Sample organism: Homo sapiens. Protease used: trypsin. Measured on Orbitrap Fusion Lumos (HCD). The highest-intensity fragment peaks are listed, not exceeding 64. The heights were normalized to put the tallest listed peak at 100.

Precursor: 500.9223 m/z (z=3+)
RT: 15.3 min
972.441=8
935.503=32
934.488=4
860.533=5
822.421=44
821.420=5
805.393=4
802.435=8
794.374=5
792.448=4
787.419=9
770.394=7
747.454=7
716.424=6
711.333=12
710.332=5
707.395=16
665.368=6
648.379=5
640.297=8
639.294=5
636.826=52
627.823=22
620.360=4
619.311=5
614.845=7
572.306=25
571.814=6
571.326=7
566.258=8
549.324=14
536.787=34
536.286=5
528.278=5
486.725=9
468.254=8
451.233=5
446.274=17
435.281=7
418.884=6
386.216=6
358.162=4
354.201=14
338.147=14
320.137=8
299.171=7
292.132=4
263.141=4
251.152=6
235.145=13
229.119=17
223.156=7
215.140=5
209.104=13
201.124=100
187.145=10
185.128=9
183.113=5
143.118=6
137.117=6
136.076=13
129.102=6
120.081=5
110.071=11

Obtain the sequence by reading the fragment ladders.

The neutral mass is 1499.745 Da for the 3+ precursor at m/z 500.9223.

The y ions, taken from the C-terminus, build up from water plus a proton (19.018):
y1 185.128: +166.110 = R(+10.01)
y2 299.171: +114.043 = N
y3 435.281: +136.110 = K(+8.01)
y4 549.324: +114.043 = N
y5 620.360: +71.036 = A
y6 707.395: +87.035 = S
y7 822.421: +115.026 = D
y8 935.503: +113.082 = L/I
Last y -> MH+ (whole peptide): 565.25 = a gap of unknown composition

b series (read from the N-terminus; start 1.007, a proton):
b2 229.119: +228.112 = a mass that would fit D + L/I, or E + V, or M + P
b3 358.162: +129.043 = E
b5 566.258: +208.096 = a mass that would fit A + H
b7 794.374: +228.116 = a mass that would fit D + L/I, or E + V

Sequence with mass gaps: [228.112]E[208.096]LDSANK(+8)NR(+10). L = Leu or Ile.

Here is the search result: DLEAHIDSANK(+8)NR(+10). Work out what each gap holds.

228.112 Da is DL, whose residues add up to 228.111.
208.096 Da is AH, whose residues add up to 208.096.
Calculated mass 1499.745 Da; observed 1499.745 Da.

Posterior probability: 0.99
Peaks accounted for:
110.07 → imm(H)
185.13 → y1+
201.12 → a2+
209.10 → int AH
223.16 → int HI-CO
229.12 → b2+
251.15 → int HI
299.17 → y2+
320.14 → int EAH-H2O
338.15 → int EAH
354.20 → y6++
358.16 → b3+
435.28 → y3+
451.23 → int LEAH
468.25 → y8++
528.28 → y9-NH3++
536.79 → y9++
549.32 → y4+
566.26 → b5+
572.31 → y10++
620.36 → y5+
627.82 → y11-H2O++
636.83 → y11++
707.40 → y6+
794.37 → b7+
805.39 → y7-NH3+
822.42 → y7+
935.50 → y8+